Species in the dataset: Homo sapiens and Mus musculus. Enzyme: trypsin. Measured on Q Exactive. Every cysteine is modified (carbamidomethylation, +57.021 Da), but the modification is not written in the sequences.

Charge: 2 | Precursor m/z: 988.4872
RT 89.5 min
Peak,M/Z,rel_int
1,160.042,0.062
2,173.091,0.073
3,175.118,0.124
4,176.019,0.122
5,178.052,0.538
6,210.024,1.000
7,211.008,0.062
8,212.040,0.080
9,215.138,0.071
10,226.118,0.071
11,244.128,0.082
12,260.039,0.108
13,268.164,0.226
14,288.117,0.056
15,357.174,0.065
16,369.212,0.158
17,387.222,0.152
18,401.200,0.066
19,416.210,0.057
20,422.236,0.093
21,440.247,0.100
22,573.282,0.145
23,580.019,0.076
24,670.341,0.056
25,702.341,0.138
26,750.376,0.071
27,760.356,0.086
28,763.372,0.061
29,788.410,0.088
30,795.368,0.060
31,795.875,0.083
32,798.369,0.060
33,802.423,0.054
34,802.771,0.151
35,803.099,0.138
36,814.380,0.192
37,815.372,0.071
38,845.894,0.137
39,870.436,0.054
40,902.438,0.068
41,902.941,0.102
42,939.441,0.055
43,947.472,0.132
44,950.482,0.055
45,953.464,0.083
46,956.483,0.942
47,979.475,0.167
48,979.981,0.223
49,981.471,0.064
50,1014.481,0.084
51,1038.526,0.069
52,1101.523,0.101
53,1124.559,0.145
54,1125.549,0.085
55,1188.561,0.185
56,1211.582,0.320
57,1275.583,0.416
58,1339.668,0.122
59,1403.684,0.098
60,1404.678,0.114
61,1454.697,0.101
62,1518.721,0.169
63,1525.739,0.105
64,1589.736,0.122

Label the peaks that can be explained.
175.12 [y1 +R], 814.38 [y6], 1014.48 [y8 +TV], 1101.52 [y9 +S], 1188.56 [y10 +S], 1275.58 [y11 +S], 1403.68 [y12 +K], 702.34 [y12^2], 1518.72 [y13 +D], 1589.74 [y14 +A], 795.37 [y14^2], 845.89 [y15^2 +T], 902.44 [y16^2 +L], 173.09 [b2 +AT], 387.22 [b4 +LT], 573.28 [b6 +AD], 788.41 [b8 +KS], 750.38 [y6-64], 1211.58 [y11-64], 670.34 [y12-64^2], 1525.74 [y14-64], 763.37 [y14-64^2], 870.44 [y16-64^2], 268.16 [b3-18], 369.21 [b4-18], 440.25 [b5-18], 1454.70 [b14-18], 956.48 [precursor-64^2], 979.48 [precursor-18^2], 979.98 [precursor-17^2], 288.12 [int(TAD)], 401.20 [int(LTAD)], 416.21 [int(TADK)], 795.88 [y14^2 iso1], 902.94 [y16^2 iso1], 1404.68 [y12 iso1]

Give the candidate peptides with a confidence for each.
#1 ATLTADKSSSTVYM[+15.9949]ELSR 0.98

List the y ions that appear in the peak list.
y1, y6, y8, y9, y10, y11, y12, y13, y14, y15 and y16.

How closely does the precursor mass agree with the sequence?
The mass error is +1.5 ppm, as the calculated m/z is 988.4857.